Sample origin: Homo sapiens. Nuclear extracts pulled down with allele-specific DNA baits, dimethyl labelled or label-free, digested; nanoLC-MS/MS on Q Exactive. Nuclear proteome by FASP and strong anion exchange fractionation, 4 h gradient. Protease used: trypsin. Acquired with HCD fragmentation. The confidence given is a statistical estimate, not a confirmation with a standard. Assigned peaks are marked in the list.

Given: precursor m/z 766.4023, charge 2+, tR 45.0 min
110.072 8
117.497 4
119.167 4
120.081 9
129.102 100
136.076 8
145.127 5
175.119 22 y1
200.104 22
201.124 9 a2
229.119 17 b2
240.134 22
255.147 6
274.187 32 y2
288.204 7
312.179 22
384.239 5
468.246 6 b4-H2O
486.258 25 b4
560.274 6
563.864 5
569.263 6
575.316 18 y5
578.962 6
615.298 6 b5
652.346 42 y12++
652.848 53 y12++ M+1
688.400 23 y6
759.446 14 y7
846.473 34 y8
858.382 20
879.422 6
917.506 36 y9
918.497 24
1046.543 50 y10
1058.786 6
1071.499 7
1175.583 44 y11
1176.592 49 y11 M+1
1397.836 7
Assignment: VEKEEASALTAEVR, almost certain
Modified residues: none | Precursor mass error: +0.7 ppm | Matched intensity: 60% | Backbone bonds with an ion: 10 of 13 | Organism: Homo sapiens | Precursor neutral mass: 1530.790 Da | Residues whose order the peaks leave open: V1-E2, T10-E12